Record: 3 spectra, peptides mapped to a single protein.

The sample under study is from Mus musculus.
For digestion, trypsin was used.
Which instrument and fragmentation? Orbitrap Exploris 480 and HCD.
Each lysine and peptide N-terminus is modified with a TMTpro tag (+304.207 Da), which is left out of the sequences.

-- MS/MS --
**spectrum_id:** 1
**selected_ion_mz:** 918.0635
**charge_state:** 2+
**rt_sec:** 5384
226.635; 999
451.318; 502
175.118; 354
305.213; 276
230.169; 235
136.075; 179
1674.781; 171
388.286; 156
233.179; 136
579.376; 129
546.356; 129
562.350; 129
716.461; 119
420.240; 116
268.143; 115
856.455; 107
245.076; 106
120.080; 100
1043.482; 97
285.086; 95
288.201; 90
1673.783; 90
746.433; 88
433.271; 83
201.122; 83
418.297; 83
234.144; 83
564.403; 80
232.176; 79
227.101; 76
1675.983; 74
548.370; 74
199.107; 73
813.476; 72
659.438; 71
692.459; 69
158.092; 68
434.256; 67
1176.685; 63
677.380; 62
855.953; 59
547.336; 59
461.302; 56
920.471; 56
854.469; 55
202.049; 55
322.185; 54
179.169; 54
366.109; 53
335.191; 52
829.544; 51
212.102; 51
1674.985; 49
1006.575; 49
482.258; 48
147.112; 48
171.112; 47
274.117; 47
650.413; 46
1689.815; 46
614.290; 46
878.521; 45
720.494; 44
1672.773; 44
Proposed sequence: GAILGIQGEIQK (confidence 0.99)
Labelled peaks: 451.318 = y1+ | 579.376 = y2+ | 692.459 = y3+ | 878.521 = y5+ | 1006.575 = y6+ | 1176.685 = y8+ | 433.271 = b2+ | 546.356 = b3+ | 659.438 = b4+ | 716.461 = b5+ | 829.544 = b6+ | 562.350 = y2-NH3+ | 305.213 = tag ion

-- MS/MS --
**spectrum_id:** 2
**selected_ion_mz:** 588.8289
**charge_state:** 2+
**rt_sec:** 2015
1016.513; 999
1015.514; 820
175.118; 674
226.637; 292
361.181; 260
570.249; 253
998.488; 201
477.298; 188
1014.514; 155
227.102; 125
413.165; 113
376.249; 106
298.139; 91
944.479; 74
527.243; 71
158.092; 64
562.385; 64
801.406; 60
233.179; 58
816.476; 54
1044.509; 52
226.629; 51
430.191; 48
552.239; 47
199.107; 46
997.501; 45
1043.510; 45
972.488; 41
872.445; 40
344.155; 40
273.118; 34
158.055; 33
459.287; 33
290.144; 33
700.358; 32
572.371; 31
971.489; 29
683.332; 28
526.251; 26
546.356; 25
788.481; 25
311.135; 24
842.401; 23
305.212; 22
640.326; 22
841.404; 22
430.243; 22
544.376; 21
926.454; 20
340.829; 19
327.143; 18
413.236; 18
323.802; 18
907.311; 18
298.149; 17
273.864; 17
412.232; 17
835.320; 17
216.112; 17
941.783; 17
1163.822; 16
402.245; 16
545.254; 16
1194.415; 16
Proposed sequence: ATLPEADR (confidence 0.99)
Labelled peaks: 175.118 = y1+ | 290.144 = y2+ | 361.181 = y3+ | 700.358 = y6+ | 801.406 = y7+ | 376.249 = b1+ | 477.298 = b2+ | 816.476 = b5+ | 158.092 = y1-NH3+ | 273.118 = y2-NH3+ | 344.155 = y3-NH3+ | 570.249 = y5-NH3+ | 683.332 = y6-NH3+ | 459.287 = b2-H2O+ | 572.371 = b3-H2O+ | 562.385 = a3+ | 788.481 = a5+ | 298.139 = internal PEA | 413.165 = internal PEAD | 305.212 = tag ion

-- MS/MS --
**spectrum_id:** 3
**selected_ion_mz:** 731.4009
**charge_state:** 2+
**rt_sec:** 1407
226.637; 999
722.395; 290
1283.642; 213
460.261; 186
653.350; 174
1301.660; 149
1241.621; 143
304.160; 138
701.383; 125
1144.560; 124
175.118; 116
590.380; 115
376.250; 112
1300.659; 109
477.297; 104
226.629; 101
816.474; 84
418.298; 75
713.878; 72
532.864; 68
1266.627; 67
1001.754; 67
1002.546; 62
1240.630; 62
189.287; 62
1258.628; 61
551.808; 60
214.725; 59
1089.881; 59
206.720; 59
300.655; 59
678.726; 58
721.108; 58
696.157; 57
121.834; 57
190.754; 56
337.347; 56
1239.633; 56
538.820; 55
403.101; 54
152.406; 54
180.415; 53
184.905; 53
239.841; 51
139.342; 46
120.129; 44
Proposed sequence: ATLPEADRER (confidence 0.99)
Labelled peaks: 175.118 = y1+ | 304.160 = y2+ | 460.261 = y3+ | 376.250 = b1+ | 477.297 = b2+ | 590.380 = b3+ | 816.474 = b5+ | 1002.546 = b7+ | 722.395 = precursor-H2O++

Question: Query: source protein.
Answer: Alpha-actinin-3 (Actn3, O88990).

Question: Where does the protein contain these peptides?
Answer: ATLPEADR (569-576), ATLPEADRER (569-578), GAILGIQGEIQK (579-590).

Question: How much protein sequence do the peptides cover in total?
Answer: The peptides include 22 of the 900 residues of the protein (2%).